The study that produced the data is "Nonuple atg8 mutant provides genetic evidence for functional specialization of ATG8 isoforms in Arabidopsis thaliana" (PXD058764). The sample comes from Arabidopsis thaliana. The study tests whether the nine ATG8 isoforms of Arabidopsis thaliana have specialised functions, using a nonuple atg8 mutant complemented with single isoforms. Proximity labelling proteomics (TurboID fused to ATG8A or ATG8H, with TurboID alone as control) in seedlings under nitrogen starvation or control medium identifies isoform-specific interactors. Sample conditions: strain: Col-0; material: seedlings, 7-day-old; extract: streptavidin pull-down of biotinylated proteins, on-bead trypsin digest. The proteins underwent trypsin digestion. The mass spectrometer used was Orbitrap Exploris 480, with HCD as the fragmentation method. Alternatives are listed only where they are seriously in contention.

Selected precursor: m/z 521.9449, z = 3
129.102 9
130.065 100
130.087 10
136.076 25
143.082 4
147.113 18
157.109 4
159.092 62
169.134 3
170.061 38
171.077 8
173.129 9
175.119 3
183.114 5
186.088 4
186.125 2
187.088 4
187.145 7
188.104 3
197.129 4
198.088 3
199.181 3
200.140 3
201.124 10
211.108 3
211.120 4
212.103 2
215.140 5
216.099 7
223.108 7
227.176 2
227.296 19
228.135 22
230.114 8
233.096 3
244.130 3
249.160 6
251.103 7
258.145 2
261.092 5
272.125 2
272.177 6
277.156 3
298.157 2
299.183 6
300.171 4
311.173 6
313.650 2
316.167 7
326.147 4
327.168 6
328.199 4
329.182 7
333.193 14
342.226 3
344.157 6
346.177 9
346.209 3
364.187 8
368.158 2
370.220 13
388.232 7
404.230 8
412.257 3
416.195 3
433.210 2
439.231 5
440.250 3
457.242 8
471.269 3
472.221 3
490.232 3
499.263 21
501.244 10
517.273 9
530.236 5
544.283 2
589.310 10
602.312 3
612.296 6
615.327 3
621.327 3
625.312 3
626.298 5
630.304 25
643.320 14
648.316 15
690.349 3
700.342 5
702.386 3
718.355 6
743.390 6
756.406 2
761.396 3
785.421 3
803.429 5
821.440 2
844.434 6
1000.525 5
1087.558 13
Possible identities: no peptide assigned
Neutral mass: 1562.813 Da